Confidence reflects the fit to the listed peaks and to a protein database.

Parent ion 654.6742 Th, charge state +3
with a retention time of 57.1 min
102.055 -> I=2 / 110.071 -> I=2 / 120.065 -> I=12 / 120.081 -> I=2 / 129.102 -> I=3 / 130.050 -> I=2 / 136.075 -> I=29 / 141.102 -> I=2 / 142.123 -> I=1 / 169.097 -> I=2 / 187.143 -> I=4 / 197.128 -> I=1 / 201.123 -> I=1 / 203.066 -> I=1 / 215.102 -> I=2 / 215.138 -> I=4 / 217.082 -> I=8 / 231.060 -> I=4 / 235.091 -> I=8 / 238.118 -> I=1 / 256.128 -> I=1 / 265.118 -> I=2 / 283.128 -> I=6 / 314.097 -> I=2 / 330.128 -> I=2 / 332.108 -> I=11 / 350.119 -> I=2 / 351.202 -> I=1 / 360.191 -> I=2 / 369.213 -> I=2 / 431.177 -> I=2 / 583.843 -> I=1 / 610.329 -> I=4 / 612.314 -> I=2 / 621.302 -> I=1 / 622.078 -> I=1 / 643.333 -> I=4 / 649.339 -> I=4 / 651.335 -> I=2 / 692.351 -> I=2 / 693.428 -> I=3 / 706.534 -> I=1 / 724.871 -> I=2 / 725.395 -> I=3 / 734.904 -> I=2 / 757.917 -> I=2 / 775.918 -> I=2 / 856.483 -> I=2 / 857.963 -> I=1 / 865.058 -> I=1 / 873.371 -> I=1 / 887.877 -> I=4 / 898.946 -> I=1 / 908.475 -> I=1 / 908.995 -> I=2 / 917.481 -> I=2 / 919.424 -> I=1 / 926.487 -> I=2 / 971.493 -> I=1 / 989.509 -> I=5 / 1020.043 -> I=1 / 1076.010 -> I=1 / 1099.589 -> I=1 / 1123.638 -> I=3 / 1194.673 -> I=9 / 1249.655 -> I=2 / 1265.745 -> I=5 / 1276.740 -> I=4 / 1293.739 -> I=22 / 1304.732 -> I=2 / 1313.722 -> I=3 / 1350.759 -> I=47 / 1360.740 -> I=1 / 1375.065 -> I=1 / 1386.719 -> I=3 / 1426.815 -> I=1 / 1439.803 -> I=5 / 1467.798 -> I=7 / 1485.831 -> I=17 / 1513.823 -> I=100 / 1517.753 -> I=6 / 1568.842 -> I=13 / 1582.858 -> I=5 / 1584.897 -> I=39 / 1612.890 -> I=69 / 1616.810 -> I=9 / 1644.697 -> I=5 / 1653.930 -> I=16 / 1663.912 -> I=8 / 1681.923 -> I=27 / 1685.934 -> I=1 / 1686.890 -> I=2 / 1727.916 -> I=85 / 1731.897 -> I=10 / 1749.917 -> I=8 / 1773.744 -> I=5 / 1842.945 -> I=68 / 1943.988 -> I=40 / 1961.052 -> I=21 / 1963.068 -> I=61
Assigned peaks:
120.065	y1
235.091	y2
350.119	y3
610.329	b6
1123.638	b10
1194.673	b11
1293.739	b12
1350.759	b13
1513.823	b14
1612.890	b15
1727.916	b16
1842.945	b17
102.055	y1-H2O
217.082	y2-H2O
332.108	y3-H2O
431.177	y4-H2O
1265.745	a12
1485.831	a14
1584.897	a15
203.066	int DD-CO
215.102	int VD
231.060	int DD
330.128	int VDD
120.081	immonium F
136.075	immonium Y
First choice: RPGLGEPRFIAVGYVDDT 99%
Modified residues: none; Chemical formula: C88H136N24O27; Precursor error: +0.0 ppm; Share of listed intensity explained: 60%

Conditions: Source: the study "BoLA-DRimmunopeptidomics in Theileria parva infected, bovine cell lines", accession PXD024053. The sample was prepared from Bos taurus. Protease digestion: not performed.